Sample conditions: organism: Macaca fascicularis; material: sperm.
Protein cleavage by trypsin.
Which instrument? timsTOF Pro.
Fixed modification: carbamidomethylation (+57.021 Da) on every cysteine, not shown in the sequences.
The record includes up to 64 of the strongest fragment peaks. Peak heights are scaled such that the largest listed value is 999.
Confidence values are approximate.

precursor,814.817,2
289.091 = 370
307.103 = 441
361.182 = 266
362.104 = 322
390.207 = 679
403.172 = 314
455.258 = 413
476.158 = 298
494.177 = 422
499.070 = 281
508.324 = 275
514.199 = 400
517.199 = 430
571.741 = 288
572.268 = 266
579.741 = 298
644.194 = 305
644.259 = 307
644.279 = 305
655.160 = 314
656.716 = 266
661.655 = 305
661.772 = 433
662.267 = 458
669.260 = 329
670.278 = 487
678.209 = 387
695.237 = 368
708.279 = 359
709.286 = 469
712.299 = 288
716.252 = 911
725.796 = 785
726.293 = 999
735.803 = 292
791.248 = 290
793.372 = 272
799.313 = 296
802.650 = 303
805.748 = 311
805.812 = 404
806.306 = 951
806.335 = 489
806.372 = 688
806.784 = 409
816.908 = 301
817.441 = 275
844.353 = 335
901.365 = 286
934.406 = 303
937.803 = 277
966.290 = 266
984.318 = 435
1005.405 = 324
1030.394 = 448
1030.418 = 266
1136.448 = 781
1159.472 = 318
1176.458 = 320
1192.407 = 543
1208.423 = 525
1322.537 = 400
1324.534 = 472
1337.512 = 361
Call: YEKPQCQSDWQC
Confidence: 99%
Alternative assignments: n/a
Formula: C68H97N19O24S2
Calculated mass: 1627.6395 Da
Explained intensity: 39%
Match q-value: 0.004
Measured neutral mass: 1627.619 Da
Cleavage: one end was not made by the enzyme
Stretches of unproven order: Y1-K3, P4-C6, S8-D9
Matched peaks: {"307.10": "y2+", "695.24": "y5+", "1208.42": "y9+", "806.34": "b6+", "934.41": "b7+", "1136.45": "b9+", "1322.54": "b10+", "661.77": "b10++", "725.80": "b11++", "289.09": "y2-H2O+", "476.16": "y3-NH3+", "678.21": "y5-NH3+", "966.29": "y7-NH3+", "805.81": "precursor-H2O++", "806.31": "precursor-NH3++", "514.20": "internal PQCQ", "517.20": "internal QSDW", "716.25": "internal PQCQSD", "726.29": "b11++ isotope"}